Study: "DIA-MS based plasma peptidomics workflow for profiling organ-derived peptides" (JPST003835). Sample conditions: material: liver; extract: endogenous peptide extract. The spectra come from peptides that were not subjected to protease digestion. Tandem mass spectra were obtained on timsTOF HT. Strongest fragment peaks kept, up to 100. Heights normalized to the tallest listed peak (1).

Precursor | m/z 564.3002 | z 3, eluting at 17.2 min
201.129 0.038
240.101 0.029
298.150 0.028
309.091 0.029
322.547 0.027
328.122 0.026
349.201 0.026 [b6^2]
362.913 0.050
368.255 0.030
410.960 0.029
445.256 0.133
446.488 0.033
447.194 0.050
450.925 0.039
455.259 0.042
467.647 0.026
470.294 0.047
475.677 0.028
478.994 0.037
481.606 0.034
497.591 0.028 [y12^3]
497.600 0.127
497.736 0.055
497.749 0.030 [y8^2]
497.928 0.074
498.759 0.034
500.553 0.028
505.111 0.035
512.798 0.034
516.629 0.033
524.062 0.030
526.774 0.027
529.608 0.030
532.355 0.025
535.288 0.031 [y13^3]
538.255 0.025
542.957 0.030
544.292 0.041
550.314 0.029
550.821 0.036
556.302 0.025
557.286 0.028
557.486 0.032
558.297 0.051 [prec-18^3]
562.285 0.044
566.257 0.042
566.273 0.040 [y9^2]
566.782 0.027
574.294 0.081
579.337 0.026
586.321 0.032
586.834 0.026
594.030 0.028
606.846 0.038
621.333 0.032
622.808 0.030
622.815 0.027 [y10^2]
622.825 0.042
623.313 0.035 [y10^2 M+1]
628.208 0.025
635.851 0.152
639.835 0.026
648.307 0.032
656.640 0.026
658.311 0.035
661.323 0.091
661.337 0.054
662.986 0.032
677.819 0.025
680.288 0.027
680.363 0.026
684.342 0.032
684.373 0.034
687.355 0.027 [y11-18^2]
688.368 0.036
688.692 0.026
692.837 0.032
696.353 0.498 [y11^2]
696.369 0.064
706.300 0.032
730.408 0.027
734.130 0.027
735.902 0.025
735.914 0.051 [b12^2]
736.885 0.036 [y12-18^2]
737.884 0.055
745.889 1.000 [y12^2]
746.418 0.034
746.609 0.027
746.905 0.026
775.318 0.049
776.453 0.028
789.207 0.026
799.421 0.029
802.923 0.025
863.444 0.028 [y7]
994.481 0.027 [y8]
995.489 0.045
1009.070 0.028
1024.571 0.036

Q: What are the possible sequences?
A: SIVFLHMKEKEKSD (99%)